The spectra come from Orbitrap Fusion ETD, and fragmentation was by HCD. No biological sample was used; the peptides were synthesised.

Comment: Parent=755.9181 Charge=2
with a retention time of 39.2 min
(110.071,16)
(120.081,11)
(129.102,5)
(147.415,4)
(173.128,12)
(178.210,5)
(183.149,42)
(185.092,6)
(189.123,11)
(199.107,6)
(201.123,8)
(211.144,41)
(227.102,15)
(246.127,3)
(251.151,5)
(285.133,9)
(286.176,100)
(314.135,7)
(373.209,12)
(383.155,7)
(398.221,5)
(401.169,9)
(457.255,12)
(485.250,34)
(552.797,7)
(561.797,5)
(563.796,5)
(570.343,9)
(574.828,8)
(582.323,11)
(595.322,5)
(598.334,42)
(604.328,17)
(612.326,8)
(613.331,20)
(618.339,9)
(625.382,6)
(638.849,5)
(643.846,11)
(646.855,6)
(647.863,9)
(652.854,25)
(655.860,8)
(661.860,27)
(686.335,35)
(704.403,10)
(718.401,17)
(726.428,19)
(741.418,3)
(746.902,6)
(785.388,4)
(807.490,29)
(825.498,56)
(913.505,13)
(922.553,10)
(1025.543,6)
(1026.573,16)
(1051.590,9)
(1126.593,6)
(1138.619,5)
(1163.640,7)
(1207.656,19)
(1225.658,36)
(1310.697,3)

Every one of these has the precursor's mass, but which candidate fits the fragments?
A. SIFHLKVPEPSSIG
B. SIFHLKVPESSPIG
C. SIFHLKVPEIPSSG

The answer is B. How many b and y ions does each candidate match? 21 for A, 23 for B and 17 for C.

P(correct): 0.99
Peak identities: Imm-H (110.071), Imm-F (120.081), a2 (173.128), internal PI-CO (183.149), internal SP (185.092), y2 (189.123), internal PE-CO (199.107), b2 (201.123), internal PI (211.144), internal PE (227.102), internal HL (251.151), internal FH (285.133), y3 (286.176), internal PES (314.135), y4 (373.209), internal IFH (398.221), internal PESS (401.169), y9^2+ (457.255), b4 (485.250), a5 (570.343), y11^2+ (582.323), b5 (598.334), b11-H2O^2+ (604.328), b11^2+ (613.331), y12-H2O^2+ (646.855), b12-H2O^2+ (652.854), y12^2+ (655.860), b12^2+ (661.860), y7 (686.335), b13^2+ (718.401), b6 (726.428), parent-H2O^2+ (746.902), b7-H2O (807.490), b7 (825.498), y9 (913.505), b8 (922.553), y10 (1026.573), b9 (1051.590), b10 (1138.619), y11 (1163.640), b11-H2O (1207.656), b11 (1225.658), y12 (1310.697)